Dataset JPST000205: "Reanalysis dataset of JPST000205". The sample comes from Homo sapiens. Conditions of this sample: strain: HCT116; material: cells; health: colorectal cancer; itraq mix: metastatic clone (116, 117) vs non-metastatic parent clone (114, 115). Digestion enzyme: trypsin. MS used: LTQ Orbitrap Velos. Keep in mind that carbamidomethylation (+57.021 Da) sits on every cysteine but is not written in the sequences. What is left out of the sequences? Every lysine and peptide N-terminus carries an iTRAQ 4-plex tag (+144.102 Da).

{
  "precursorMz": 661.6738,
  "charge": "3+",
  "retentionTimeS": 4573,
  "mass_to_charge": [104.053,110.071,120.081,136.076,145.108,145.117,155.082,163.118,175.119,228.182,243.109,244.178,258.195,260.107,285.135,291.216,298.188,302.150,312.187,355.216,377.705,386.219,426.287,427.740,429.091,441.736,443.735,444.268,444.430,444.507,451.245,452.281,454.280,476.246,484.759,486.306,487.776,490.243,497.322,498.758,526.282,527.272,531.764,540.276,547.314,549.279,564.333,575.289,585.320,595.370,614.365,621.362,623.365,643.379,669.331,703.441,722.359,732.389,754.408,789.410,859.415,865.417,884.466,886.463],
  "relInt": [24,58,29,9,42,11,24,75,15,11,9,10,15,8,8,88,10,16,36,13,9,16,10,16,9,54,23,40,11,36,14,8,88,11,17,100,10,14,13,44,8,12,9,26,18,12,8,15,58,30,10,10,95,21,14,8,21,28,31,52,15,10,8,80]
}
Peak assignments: 291.216: y1 | 454.280: y2 | 585.320: y3 | 732.389: y4 | 789.410: y5 | 886.463: y6 | 443.735: y6^2 | 258.195: b1 | 486.306: b3 | 623.365: b4 | 312.187: b4^2 | 754.408: b5 | 377.705: b5^2 | 441.736: b6^2 | 498.758: b7^2 | 549.279: b8^2 | 490.243: b7-NH3^2 | 540.276: b8-H2O^2 | 595.370: a4 | 155.082: int. PG | 243.109: int. QN | 260.107: int. MQ | 302.150: int. PGF | 104.053: immonium M | 110.071: immonium H | 120.081: immonium F | 136.076: immonium Y | 145.108: cleaved tag
Best candidate: LLDHMQNTPGFMYK 99%
Taxon: Homo sapiens
Measured neutral mass: 1982.000 Da
Order not fixed by the main ion series: L2-D3